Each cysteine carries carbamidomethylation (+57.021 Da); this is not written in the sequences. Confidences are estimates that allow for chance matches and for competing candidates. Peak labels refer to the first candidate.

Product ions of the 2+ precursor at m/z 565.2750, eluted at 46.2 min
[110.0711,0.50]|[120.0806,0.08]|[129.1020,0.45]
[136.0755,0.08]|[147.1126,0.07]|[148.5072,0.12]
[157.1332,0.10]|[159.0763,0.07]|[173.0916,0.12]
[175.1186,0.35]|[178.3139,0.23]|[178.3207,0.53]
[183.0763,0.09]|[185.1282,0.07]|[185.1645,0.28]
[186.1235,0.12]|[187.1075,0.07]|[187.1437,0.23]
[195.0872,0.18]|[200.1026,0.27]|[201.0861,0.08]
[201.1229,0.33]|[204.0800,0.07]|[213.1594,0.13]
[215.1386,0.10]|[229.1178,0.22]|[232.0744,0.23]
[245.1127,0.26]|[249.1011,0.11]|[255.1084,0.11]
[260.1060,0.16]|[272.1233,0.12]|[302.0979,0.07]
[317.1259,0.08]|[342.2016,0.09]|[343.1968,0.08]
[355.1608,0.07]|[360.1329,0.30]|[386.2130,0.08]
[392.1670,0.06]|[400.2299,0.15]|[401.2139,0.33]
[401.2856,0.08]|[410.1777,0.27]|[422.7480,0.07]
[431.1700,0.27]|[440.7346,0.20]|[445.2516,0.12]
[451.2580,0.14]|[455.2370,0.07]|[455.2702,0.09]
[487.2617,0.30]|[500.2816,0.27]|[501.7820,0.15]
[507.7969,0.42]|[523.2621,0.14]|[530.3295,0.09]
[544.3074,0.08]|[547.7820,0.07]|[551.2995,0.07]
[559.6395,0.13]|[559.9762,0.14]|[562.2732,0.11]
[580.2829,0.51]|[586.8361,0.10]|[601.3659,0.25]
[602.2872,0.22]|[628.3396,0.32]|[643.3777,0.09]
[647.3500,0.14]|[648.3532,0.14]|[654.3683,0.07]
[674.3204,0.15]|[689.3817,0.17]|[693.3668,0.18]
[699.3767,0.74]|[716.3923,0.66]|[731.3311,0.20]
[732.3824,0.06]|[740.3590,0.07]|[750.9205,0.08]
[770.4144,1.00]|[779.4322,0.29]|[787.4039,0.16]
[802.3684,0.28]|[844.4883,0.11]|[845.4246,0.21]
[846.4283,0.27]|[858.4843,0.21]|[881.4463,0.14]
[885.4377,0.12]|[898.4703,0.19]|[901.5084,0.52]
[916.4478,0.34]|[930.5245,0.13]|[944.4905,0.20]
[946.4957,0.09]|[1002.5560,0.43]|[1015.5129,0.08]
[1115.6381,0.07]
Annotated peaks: 245.1127 = y2 | 401.2139 = y3 | 500.2816 = y4 | 628.3396 = y5 | 699.3767 = y6 | 770.4144 = y7 | 898.4703 = y8 | 232.0744 = b2 | 360.1329 = b3 | 431.1700 = b4 | 885.4377 = b8 | 881.4463 = y8-NH3 | 440.7346 = y8-H2O++ | 204.0800 = a2 | 455.2702 = internal-AQVR
Leading candidate: (carb)-GMQAAQVRPE [likely, 80%] / another sequence or form [unlikely, 20%]
Precursor neutral mass: 1128.535 Da

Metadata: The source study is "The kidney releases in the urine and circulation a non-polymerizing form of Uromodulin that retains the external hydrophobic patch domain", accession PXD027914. Conditions of this sample: organism: Homo sapiens; method: Orbitrap Fusion Lumos, trypsin digest, EThcD. Proteins were proteolysed with trypsin. Fragmentation: HCD.